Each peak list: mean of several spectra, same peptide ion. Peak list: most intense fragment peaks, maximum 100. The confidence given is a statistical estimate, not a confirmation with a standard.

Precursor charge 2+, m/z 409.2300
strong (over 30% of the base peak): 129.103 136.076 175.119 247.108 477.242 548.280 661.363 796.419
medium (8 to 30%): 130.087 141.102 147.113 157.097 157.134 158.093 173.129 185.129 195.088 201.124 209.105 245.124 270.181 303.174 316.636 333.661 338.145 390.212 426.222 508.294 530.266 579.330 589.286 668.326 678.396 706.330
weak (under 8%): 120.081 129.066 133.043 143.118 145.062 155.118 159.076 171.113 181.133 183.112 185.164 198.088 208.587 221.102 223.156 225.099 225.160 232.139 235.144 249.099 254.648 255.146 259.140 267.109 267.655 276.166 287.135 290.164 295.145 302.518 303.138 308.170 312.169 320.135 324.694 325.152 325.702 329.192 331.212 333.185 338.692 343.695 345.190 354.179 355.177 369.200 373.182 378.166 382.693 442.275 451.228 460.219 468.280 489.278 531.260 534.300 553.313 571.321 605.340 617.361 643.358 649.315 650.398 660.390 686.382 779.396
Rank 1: GVIASGASR
Estimated probability: 99%
Mods: none
Matched intensity: 38%
Backbone bonds with an ion: 6 of 8
Source protein: NAD-dependent malic enzyme (maeA, P26616)
Species: Escherichia coli
Assigned peaks:
y1 175.119
y3 333.185
y4 390.212
y5 477.242
y6 548.280
y7 661.363
b2 157.097
b3 270.181
y1-17 158.093
y2-17 245.124
y4-17 373.182
y5-17 460.219
y6-18 530.266
a2 129.103
ASGA internal 287.135
y6-18 isotope 531.260

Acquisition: The sample is from Escherichia coli. Fragmentation type: HCD.